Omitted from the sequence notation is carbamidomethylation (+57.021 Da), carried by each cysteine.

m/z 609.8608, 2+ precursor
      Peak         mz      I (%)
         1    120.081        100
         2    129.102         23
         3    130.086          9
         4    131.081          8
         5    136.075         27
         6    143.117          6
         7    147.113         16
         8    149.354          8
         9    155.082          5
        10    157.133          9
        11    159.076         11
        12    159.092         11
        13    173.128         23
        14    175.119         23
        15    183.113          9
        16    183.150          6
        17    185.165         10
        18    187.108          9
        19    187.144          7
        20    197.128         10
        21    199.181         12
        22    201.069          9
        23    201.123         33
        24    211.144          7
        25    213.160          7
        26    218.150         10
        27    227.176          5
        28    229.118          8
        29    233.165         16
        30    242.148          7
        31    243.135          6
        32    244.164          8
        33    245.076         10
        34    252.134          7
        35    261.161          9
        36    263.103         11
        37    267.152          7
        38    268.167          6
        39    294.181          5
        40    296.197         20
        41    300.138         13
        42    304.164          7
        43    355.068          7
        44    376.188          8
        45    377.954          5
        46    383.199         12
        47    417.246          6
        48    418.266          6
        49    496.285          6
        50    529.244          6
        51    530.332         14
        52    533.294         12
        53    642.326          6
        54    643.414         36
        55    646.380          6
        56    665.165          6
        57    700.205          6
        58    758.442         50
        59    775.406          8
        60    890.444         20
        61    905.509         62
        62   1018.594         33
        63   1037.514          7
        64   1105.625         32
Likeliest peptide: LSLFDLILER
Reliability: 0.99
Other candidates: none found
Molecular formula: C57H95N13O16
Mass error: +4.2 ppm
Matched intensity: 58%
Order not shown by the fragments: none
Peak labels: immonium F (120.081), a2 (173.128), y1 (175.119), b2-H2O (183.113), int LI-CO (199.181), b2 (201.123), int LI (227.176), int DL (229.118), int LF-CO (233.165), int LE (243.135), int LF (261.161), int FD (263.103), b3-H2O (296.197), y2 (304.164), int LFD (376.188), y3 (417.246), y4 (530.332), y5 (643.414), y6 (758.442), y7 (905.509), y8 (1018.594), y9 (1105.625)

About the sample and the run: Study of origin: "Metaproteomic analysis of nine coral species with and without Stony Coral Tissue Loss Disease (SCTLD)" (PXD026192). Conditions of this sample: organism: Meandrina meandrites; material: coral nubbin (tissue with skeleton). The peptides result from digestion with trypsin. Data were collected on Orbitrap Fusion Lumos.